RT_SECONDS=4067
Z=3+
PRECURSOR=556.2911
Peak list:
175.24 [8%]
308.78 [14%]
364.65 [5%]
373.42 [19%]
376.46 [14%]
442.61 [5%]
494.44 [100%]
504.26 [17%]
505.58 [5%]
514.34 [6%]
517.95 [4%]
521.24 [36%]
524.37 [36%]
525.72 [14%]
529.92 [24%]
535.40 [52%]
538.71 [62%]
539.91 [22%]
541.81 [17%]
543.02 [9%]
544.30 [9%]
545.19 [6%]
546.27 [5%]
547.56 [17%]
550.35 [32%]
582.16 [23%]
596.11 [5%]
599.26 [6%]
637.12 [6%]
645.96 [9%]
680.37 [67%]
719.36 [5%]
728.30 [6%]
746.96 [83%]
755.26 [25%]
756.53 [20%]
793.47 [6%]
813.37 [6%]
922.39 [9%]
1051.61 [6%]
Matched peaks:
175.24 → y_1
308.78 → y_5^2+
373.42 → y_6^2+
494.44 → y_8^2+
645.96 → y_11^2+
680.37 → b_4
793.47 → b_5
922.39 → b_6
1051.61 → b_7
746.96 → b_11^2+
599.26 → y_5-NH3
728.30 → y_6-NH3
550.35 → prec-H2O^3+
Peptide call: [+229.1629]-FTSDLEEGRLDR
Confidence: 99%
Chemical formula: C68[13C]4H116N19[15N]O25
Precursor error: -0.6 ppm
Share of listed intensity explained: 44%
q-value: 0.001
From protein: Signal-induced proliferation-associated 1-like protein 2 (Sipa1l2, Q80TE4)
Position in protein: 308-319
Protein's organism: Mus musculus
Order taken from the database: T2-D4, G8-D11

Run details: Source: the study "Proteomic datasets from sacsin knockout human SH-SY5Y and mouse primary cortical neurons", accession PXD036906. Sample species: Mus musculus. Proteins were digested with trypsin. These are CID spectra. The fragment scans are low resolution (about ±0.5 m/z).